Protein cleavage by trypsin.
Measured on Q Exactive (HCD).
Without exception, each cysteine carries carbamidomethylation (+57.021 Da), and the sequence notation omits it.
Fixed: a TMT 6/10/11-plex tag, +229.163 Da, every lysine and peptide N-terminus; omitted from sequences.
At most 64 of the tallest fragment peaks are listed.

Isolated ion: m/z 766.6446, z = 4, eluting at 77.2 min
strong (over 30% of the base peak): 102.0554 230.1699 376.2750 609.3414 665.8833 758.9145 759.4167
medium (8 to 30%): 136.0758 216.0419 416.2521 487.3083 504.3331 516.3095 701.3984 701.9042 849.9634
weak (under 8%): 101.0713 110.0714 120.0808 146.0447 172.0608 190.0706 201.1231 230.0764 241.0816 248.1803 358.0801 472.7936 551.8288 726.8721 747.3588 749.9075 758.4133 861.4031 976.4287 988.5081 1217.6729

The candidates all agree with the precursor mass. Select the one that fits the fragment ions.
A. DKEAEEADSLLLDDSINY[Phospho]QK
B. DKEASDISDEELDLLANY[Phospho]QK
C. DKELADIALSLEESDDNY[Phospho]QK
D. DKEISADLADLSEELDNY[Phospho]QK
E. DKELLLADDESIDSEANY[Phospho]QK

Chosen: D (DKEISADLADLSEELDNY[Phospho]QK).

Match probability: 99%
Peak annotations:
y1	376.2750
y2	504.3331
y3	747.3588
y4	861.4031
y5	976.4287
b3²⁺	416.2521
b4²⁺	472.7936
b5²⁺	516.3095
b6²⁺	551.8288
b7	1217.6729
b7²⁺	609.3414
b8²⁺	665.8833
b9²⁺	701.3984
b10²⁺	758.9145
y2-NH3	487.3083
b10-H2O²⁺	749.9075
b12-H2O²⁺	849.9634
int. IS	201.1231
int. DN	230.0764
int. NY[Phospho]	358.0801
immonium Q	101.0713
immonium E	102.0554
immonium Y	136.0758
immonium Y(ph)	216.0419
tag ion	230.1699
b9²⁺+i	701.9042
b10²⁺+i	759.4167